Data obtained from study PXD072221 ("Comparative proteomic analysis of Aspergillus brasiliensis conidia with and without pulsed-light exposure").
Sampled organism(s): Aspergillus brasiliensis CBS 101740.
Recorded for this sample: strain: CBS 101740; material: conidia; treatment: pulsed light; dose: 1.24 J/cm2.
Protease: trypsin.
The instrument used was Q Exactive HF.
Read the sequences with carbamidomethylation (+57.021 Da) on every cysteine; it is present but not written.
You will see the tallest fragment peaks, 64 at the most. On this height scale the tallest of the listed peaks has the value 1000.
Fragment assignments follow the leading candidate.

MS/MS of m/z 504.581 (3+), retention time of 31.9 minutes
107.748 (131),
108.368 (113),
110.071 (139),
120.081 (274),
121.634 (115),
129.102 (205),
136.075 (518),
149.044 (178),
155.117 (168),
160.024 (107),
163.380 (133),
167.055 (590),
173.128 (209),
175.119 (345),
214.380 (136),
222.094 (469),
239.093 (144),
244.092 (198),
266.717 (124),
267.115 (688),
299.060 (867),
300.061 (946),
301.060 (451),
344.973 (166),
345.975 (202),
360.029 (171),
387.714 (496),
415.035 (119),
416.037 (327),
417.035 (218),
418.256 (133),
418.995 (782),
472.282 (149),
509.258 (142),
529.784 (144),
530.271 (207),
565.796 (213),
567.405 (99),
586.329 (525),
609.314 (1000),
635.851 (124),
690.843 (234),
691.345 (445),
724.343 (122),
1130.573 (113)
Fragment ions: 609.314 [y10++], 267.115 [a2], 136.075 [imm(Y)], 387.714 [y6++], 175.119 [y1], 690.843 [y11++], 565.796 [y9++], 530.271 [y4-NH3], 509.258 [y8++], 418.256 [y3], 1130.573 [y9]
Proposed peptides:
1. MYSLQDNIESRR	almost certain
Share of listed intensity explained: 31%
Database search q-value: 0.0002
Protein: Nephrocystin 3-like N-terminal domain-containing protein (ASPBRDRAFT_162737, A0A1L9U5M6)
Stretches of unproven order: Q5-D6, N7-E9, S10-R11